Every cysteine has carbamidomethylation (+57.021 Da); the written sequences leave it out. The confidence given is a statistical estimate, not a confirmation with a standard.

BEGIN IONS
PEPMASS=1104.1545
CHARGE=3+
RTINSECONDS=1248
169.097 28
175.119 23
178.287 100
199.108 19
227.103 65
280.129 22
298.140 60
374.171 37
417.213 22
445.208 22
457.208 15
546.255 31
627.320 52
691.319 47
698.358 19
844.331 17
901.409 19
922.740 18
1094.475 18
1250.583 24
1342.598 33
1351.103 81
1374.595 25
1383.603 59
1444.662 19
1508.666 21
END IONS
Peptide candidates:
1) APEFTPSQTEEGDLHYGHGEAGTHAPGM(ox)SQR (0.60)
Observed mass: 3309.442 Da
Fragment ions: 169.097 (b2), 175.119 (y1), 280.129 (b3-H2O), 298.140 (b3), 374.171 (internal PEF), 417.213 (a4), 445.208 (b4), 546.255 (b5), 627.320 (y6-CH4SO), 691.319 (y6), 698.358 (y7-CH4SO), 1250.583 (y13-CH4SO), 1374.595 (y26-NH3^2), 1444.662 (y15-CH4SO), 1508.666 (y15)

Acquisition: Species of origin: Escherichia coli. The study develops and validates false-discovery-rate estimation for protein-protein interactions identified by crosslinking mass spectrometry in E. coli. In this dataset, complexes affinity-purified from E. coli K12 strains with endogenously SPA-tagged RpoB, NusG or YacL were crosslinked with the photoactivatable crosslinker sulfo-SDA. Crosslinked peptides were separated by size exclusion and acquired per fraction in duplicate injections to map the binding site of YacL on RNA polymerase. Sample conditions: run type: fraction series; strain: K12; material: affinity pull-down eluate from cell lysate; genotype: SPA-tagged nusG; treatment: anti-FLAG pull-down, bait NusG; extract: sulfo-SDA crosslinked tryptic peptides, peptide size exclusion fraction; fraction: SEC fraction 07. Digested with trypsin. For these measurements the instrument was Orbitrap Fusion Lumos.